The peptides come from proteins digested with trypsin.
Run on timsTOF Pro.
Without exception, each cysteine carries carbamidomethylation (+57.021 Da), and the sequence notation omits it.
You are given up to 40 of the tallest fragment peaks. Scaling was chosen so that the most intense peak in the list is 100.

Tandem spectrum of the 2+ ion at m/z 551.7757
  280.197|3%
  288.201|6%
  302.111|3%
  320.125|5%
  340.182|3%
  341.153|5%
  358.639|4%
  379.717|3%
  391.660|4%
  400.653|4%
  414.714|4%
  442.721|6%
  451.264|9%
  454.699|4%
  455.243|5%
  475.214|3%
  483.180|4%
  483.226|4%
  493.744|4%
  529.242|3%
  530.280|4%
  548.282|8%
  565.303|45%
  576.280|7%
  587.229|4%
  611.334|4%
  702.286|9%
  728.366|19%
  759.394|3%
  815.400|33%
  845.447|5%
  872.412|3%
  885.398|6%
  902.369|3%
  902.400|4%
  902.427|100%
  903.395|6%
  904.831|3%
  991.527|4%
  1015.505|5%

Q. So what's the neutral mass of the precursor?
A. 1101.537 Da, i.e. (m/z − 1.00728) × 2.

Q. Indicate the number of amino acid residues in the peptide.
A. Its length is 9 residues.

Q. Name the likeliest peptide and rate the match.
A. SLSSYNYIR, 0.99

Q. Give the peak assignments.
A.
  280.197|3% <?>
  288.201|6% <y2>
  302.111|3% <?>
  320.125|5% <?>
  340.182|3% <?>
  341.153|5% <?>
  358.639|4% <?>
  379.717|3% <?>
  391.660|4% <?>
  400.653|4% <?>
  414.714|4% <?>
  442.721|6% <y7-18^2+>
  451.264|9% <y3>
  454.699|4% <?>
  455.243|5% <?>
  475.214|3% <?>
  483.180|4% <?>
  483.226|4% <?>
  493.744|4% <?>
  529.242|3% <?>
  530.280|4% <?>
  548.282|8% <y4-17>
  565.303|45% <y4>
  576.280|7% <?>
  587.229|4% <?>
  611.334|4% <?>
  702.286|9% <?>
  728.366|19% <y5>
  759.394|3% <?>
  815.400|33% <y6>
  845.447|5% <?>
  872.412|3% <?>
  885.398|6% <y7-17>
  902.369|3% <?>
  902.400|4% <?>
  902.427|100% <y7>
  903.395|6% <?>
  904.831|3% <?>
  991.527|4% <?>
  1015.505|5% <y8>

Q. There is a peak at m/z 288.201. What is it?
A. m/z 288.201 is due to y2, that is, the last 2 residues (IR), charge 1+.

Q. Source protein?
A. Unconventional myosin-Id (Myo1d, Q63357), residues 224 to 232.

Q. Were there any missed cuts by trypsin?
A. Zero.